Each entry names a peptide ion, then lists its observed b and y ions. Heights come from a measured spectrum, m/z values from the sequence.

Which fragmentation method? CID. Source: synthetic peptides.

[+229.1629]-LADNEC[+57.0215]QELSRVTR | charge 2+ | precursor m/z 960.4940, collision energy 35
{343.254, 700} b1+
{375.235, 300} y3+
{414.291, 600} b2+
{529.318, 6602} b3+
{531.336, 300} y4+
{574.796, 200} y9++
{618.368, 200} y5+
{643.361, 500} b4+
{696.338, 10000} y11++
{731.452, 1200} y6+
{753.852, 600} y12++
{772.404, 2000} b5+
{773.380, 1000} b11++
{789.370, 400} y13++
{822.914, 200} b12++
{860.495, 500} y7+
{873.438, 2200} b13++
{932.435, 1200} b6+
{988.553, 100} y8+
{1060.493, 300} b7+
{1148.584, 1000} y9+
{1189.536, 1400} b8+
{1277.627, 200} y10+
{1302.620, 600} b9+
{1391.670, 4199} y11+
{1506.697, 100} y12+
{1545.753, 300} b11+
{1644.821, 100} b12+
{1745.869, 800} b13+

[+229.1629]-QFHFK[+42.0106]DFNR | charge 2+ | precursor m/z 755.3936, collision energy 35
{289.162, 200} y2+
{358.229, 2700} b1+
{434.719, 400} y6++
{436.230, 7700} y3+
{480.269, 800} b5++
{503.249, 200} y7++
{505.297, 2200} b2+
{537.782, 1500} b6++
{551.257, 1000} y4+
{576.783, 300} y8++
{611.316, 500} b7++
{642.356, 3101} b3+
{668.338, 1700} b8++
{721.363, 1700} y5+
{789.424, 1899} b4+
{868.431, 2300} y6+
{959.530, 1600} b5+
{1005.490, 3501} y7+
{1074.557, 10000} b6+
{1152.558, 3999} y8+
{1221.625, 500} b7+
{1335.668, 1600} b8+

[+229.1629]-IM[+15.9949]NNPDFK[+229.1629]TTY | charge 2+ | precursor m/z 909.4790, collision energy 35
{343.254, 1400} b1+
{490.290, 400} b2+
{604.333, 500} b3+
{717.894, 1600} b8++
{718.376, 3501} b4+
{738.356, 100} y10++
{741.434, 1200} y4+
{768.418, 2500} b9++
{815.428, 200} b5+
{818.942, 2400} b10++
{888.503, 10000} y5+
{930.455, 5698} b6+
{1003.530, 400} y6+
{1077.524, 500} b7+
{1100.583, 5298} y7+
{1214.625, 1300} y8+
{1328.668, 1200} y9+
{1475.704, 1200} y10+

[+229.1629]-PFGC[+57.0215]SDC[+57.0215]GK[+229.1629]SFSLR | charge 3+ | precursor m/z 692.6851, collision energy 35
{375.235, 139} y3+
{474.291, 695} b2+
{483.800, 139} y6++
{512.311, 417} y7++
{522.303, 139} y4+
{531.313, 278} b3+
{592.326, 10000} y8++
{609.336, 278} y5+
{649.840, 3193} y9++
{734.360, 695} b9++
{773.371, 695} y11++
{778.376, 1250} b5+
{801.882, 972} y12++
{851.410, 1111} b11++
{875.416, 972} y13++
{893.402, 3889} b6+
{894.926, 2500} b12++
{951.468, 2361} b13++
{966.593, 278} y6+
{1183.646, 278} y8+

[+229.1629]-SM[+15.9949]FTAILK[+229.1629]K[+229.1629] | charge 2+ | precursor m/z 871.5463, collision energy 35
{317.202, 500} b1+
{376.276, 10000} y1+
{464.238, 500} b2+
{480.355, 200} y4++
{515.873, 400} y5++
{566.397, 300} y6++
{611.306, 400} b3+
{639.931, 300} y7++
{683.912, 2000} b8++
{712.354, 600} b4+
{713.449, 700} y8++
{733.534, 3101} y2+
{783.391, 1200} b5+
{846.618, 3401} y3+
{896.475, 1300} b6+
{959.702, 1899} y4+
{1009.559, 900} b7+
{1030.739, 1801} y5+
{1131.786, 1300} y6+
{1278.855, 1000} y7+
{1366.817, 800} b8+
{1425.890, 200} y8+

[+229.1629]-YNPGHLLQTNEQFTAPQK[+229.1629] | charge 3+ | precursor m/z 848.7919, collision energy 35
{301.197, 106} y3++
{376.276, 958} y1+
{393.234, 213} b1+
{399.708, 213} b5++
{456.250, 851} b6++
{504.334, 106} y2+
{507.276, 638} b2+
{512.792, 425} b7++
{576.822, 958} b8++
{601.387, 10000} y3+
{604.329, 106} b3+
{627.346, 213} b9++
{661.351, 425} b4+
{672.424, 1809} y4+
{684.367, 745} b10++
{748.888, 3618} b11++
{760.899, 319} y11++
{773.472, 2340} y5+
{798.410, 745} b5+
{812.918, 2979} b12++
{817.441, 638} y12++
{886.452, 2340} b13++
{911.494, 532} b6+
{920.540, 1489} y6+
{936.976, 1489} b14++
{942.512, 106} y14++
{971.023, 106} y15++
{972.494, 4893} b15++
{1019.550, 532} y16++
{1024.578, 425} b7+
{1048.599, 638} y7+
{1076.571, 106} y17++
{1085.050, 319} b17++
{1152.636, 319} b8+
{1177.641, 319} y8+
{1291.684, 319} y9+
{1392.732, 319} y10+

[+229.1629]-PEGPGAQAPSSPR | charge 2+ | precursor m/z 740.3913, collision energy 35
{272.172, 700} y2+
{327.223, 200} b1+
{359.204, 200} y3+
{446.236, 100} y4+
{456.266, 6802} b2+
{513.287, 2400} b3+
{543.289, 2300} y5+
{610.340, 200} b4+
{614.326, 1400} y6+
{667.361, 1200} b5+
{813.421, 700} y8+
{866.457, 3101} b7+
{870.443, 500} y9+
{937.494, 5498} b8+
{967.496, 3601} y10+
{1024.517, 10000} y11+
{1034.547, 100} b9+
{1121.579, 800} b10+
{1153.560, 1100} y12+
{1208.611, 1300} b11+
{1305.664, 900} b12+